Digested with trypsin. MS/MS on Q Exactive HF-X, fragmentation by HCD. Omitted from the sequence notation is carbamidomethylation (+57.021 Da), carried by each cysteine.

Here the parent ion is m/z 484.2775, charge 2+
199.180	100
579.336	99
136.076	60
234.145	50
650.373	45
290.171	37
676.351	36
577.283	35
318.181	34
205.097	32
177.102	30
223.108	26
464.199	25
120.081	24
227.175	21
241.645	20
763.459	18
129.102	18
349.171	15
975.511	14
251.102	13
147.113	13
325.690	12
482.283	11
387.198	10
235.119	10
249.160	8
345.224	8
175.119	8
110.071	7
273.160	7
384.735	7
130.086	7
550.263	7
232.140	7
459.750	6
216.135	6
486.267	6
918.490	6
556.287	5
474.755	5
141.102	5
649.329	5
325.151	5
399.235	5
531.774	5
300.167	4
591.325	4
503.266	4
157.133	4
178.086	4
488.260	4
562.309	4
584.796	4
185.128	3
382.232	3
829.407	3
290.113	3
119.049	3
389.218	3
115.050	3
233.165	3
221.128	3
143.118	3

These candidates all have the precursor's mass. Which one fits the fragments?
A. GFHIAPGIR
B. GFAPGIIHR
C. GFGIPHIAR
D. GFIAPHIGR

Candidate D. b and y ions matched to peaks: 5 for A, 4 for B, 4 for C and 15 for D.

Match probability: 0.99
Peak assignments:
| m/z | ion |
|---|---|
| 110.071 | imm. H |
| 120.081 | imm. F |
| 157.133 | internal IA-CO |
| 175.119 | y1 |
| 177.102 | a2 |
| 185.128 | internal IA |
| 205.097 | b2 |
| 232.140 | y2 |
| 235.119 | internal PH |
| 241.645 | y4^2 |
| 290.171 | y5^2 |
| 300.167 | b3-H2O |
| 318.181 | b3 |
| 325.690 | y6^2 |
| 345.224 | y3 |
| 382.232 | y7^2 |
| 389.218 | b4 |
| 482.283 | y4 |
| 486.267 | b5 |
| 562.309 | y5-NH3 |
| 579.336 | y5 |
| 650.373 | y6 |
| 763.459 | y7 |